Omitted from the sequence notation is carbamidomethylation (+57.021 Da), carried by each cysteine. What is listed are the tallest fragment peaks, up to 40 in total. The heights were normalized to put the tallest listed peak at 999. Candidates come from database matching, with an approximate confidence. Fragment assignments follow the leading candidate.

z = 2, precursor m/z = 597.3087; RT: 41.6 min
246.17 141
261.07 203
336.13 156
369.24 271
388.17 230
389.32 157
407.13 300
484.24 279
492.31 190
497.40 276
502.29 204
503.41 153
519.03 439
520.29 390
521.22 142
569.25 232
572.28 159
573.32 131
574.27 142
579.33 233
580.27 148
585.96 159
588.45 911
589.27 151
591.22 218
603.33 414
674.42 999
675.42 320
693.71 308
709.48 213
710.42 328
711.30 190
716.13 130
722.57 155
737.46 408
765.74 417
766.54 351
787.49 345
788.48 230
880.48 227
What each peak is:
| m/z | ion |
|---|---|
| 246.17 | y2 |
| 388.17 | y4 |
| 603.33 | y6 |
| 674.42 | y7 |
| 787.49 | y8 |
| 336.13 | b3 |
| 407.13 | b4 |
| 520.29 | b5 |
| 591.22 | b6 |
| 484.24 | y5-H2O |
| 492.31 | a5 |
| 502.29 | y5 or b5-H2O |
| 588.45 | precursor-H2O^2 |
| 521.22 | b5 isotope |
| 675.42 | y7 isotope |
What it could be:
  MGFAIATNAAAR 99%
Chemical formula: C51H84N16O15S | Error: +0.5 ppm | Bonds covered: 6 of 11 | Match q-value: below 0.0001 | Protein's organism: Cutibacterium granulosum | Order not fixed by the main ion series: M1-F3, T7-N8, A11-R12

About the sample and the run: The biological material was derived from Cutibacterium granulosum DSM 20700. enzyme=trypsin. Run on Orbitrap Fusion Lumos, fragmented with CID. Expect fragment mass errors of up to 0.5 m/z.